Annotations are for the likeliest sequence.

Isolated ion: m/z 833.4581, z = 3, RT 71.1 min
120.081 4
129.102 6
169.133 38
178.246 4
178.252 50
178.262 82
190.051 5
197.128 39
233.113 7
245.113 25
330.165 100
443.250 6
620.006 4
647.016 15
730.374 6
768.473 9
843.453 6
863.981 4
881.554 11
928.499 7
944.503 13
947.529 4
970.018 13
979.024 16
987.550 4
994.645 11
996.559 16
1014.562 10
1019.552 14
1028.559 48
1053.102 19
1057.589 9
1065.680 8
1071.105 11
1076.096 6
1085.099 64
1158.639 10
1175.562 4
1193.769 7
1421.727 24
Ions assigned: 169.133 PV-CO internal; 197.128 PV internal; 233.113 y2; 330.165 y3; 443.250 y4; 768.473 b7; 863.981 b16^2+; 881.554 b8; 928.499 b17^2+; 970.018 b18-H2O^2+; 979.024 b18^2+; 994.645 b9; 1019.552 b19-H2O^2+; 1028.559 b19^2+; 1065.680 b10; 1076.096 b20-H2O^2+; 1085.099 b20^2+; 1193.769 b11
Peptide: [+42.0106]-ASKRALVILAKGAEEM[+15.9949]ETVIPVD
Reliability: more likely than not, 80%
Lower-ranked matches: ASK[+42.0106]RALVILAKGAEEM[+15.9949]ETVIPVD [less likely, 20%]
Organism: Homo sapiens
Precursor neutral mass: 2497.352 Da

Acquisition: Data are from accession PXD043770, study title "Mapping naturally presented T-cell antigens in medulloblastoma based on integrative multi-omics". The biological source of the sample is Homo sapiens. Sample details: material: brain tumor tissue; clinical group: medulloblastoma; extract: HLA class II immunoprecipitation (Tü39 and L243). No enzymatic digestion preceded the measurement of these peptides. The instrument in this experiment was Orbitrap Fusion Lumos; ions were fragmented by HCD.